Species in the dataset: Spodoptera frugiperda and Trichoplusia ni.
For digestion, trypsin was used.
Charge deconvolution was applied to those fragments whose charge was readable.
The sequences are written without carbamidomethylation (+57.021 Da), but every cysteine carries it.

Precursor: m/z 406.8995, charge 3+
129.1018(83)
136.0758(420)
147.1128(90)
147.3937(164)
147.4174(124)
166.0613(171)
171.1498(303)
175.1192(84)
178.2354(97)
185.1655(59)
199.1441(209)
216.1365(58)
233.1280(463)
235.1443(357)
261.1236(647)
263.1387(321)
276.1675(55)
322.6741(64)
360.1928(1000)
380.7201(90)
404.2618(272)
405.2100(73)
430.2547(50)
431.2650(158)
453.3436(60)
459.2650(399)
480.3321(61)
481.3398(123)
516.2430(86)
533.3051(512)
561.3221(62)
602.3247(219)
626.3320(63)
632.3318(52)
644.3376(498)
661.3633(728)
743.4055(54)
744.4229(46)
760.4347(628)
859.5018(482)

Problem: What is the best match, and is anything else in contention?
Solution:
#1 PYVVVQETRK [very high]

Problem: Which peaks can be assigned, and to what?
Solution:
129.10: y1-H2O
136.08: Imm-Y
147.11: y1
171.15: int. VV-CO
199.14: int. VV
233.13: a2
235.14: int. YV-CO
261.12: b2
263.14: int. YV
322.67: y5-NH3²⁺
360.19: b3
380.72: y6²⁺
404.26: y3
430.25: y7²⁺
431.27: a4
459.27: b4
533.31: y4
561.32: y9²⁺
644.34: y5-NH3
661.36: y5
743.41: y6-NH3
760.43: y6
859.50: y7

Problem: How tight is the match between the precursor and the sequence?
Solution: The calculated m/z equals 406.8996; accordingly, the error equals -0.1 ppm.

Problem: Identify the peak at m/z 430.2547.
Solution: The peak at m/z 430.2547 is assigned to y7²⁺, which represents the last 7 residues (VVQETRK), charge 2+.

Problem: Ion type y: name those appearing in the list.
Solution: y1, y3, y4, y5, y6, y7 and y9.

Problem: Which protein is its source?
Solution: Translation elongation factor 2-like (LOC113505410, A0A7E5WSW3, Trichoplusia ni), residues 817 to 826; number of other genes with the same peptide: 1.